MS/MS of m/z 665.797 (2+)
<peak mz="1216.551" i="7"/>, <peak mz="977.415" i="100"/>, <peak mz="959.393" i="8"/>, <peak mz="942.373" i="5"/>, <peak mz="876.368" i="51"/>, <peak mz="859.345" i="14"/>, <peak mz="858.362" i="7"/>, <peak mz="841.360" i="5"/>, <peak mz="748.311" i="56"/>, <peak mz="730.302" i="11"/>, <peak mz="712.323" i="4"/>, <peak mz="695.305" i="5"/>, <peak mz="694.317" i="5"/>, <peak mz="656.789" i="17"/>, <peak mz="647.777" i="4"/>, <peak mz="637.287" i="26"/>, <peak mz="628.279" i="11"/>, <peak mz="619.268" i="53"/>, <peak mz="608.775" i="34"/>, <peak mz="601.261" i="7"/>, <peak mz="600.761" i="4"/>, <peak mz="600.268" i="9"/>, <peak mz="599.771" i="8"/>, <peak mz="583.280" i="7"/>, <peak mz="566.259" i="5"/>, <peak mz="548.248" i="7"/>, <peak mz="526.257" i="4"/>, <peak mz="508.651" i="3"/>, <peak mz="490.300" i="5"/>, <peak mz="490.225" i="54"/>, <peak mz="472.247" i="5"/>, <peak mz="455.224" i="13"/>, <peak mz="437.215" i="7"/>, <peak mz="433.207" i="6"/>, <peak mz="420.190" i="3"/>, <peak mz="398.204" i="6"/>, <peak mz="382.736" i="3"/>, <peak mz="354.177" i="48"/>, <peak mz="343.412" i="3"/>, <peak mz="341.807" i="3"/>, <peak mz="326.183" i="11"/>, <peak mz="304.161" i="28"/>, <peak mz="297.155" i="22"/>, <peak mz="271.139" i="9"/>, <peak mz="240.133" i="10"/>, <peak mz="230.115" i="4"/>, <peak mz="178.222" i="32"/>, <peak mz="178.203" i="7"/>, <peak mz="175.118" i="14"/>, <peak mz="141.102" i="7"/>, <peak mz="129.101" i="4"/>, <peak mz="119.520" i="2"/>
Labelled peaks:
y1 +R: 175.118
y2 +E: 304.161
y3 +E: 433.207
y4 +G: 490.225
y5 +E: 619.268
y6 +E: 748.311
y7 +Q: 876.368
y8 +T: 977.415
b2 +(pyro)-QK(gg): 354.177
b3 +T: 455.224
b4 +Q: 583.280
b5 +E: 712.323
b6 +E: 841.360
y5-H2O: 601.261
y6-H2O: 730.302
y7-H2O: 858.362
y7-NH3: 859.345
y8-H2O: 959.393
b3-H2O: 437.215
b4-NH3: 566.259
b5-H2O: 694.317
b5-NH3: 695.305
a2: 326.183
p-H2O²⁺: 656.789
internal TQ: 230.115
internal K(gg)TQ: 472.247
Proposed peptide: (pyro)-QK(gg)TQEEGEER (prob. 0.99)
PTMs: cyclisation to pyroglutamate on the N-terminus and a diglycine remnant of ubiquitin on K2 | Calculated mass: 1329.5797 Da | Backbone bonds with an ion: 8 of 9 | Order taken from the database: Q1-K2

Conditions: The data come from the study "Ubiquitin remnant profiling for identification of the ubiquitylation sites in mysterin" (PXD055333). The sample material stems from Homo sapiens. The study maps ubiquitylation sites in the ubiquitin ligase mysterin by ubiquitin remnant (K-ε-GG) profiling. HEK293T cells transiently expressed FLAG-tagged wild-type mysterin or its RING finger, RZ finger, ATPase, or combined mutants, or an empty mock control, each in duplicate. Protein digestion was performed with trypsin. The fragmentation method was HCD, and the measurements were made on Orbitrap Fusion Lumos.